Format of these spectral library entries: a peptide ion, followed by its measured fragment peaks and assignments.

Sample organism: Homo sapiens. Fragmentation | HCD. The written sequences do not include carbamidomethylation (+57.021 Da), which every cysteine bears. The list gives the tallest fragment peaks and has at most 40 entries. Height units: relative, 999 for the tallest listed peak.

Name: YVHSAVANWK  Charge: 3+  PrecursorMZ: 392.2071
110.07 303 immonium H
119.05 128
120.08 116
129.10 168 y1-H2O
130.09 121 y1-NH3
136.08 840 immonium Y
147.04 114
147.11 158 y1
149.02 374
159.09 489 immonium W
166.06 90
186.09 93 int(AN)
220.11 85
225.10 107 int(HS)
232.14 159
235.15 87 a2
237.14 318 int(VH)
256.64 111
265.64 198
273.14 179
279.13 478
313.03 101
315.18 200
333.19 408 y2
345.23 117
400.20 293 b3
430.21 142 y3-NH3
447.24 357 y3
456.74 188 y8++
469.22 137 b4-H2O
487.24 145 b4
497.27 106 y9-H2O++
506.27 94 y9++
518.28 999 y4
540.26 394 b5-H2O
541.25 180
558.27 213 b5
617.34 209 y5
657.34 121 b6
775.41 263 y7
Assignment confidence: 99%

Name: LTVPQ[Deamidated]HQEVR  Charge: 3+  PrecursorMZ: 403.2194
110.07 163 immonium H
118.31 45
125.11 108
127.09 67
129.10 73
142.12 532
143.12 186
152.11 291
158.09 74 y1-NH3
169.13 185
171.11 94
173.13 510 int(TV-CO)
175.12 410 y1
183.11 140 int(TV-H2O)
187.14 877 a2
197.12 50
197.13 743 b2-H2O
199.11 127 int(PQ[Deamidated]-CO)
201.12 115 int(TV)
215.14 585 b2
227.10 159 int(PQ[Deamidated])
239.16 848
266.27 62
274.19 999 y2
296.20 158 b3-H2O
299.06 90
366.90 95
367.84 88
385.85 182
447.73 110 y7++
466.95 89
522.27 159
531.29 396 y4
637.30 639
668.35 777 y5
797.39 334 y6
894.44 453 y7
Assignment confidence: 99%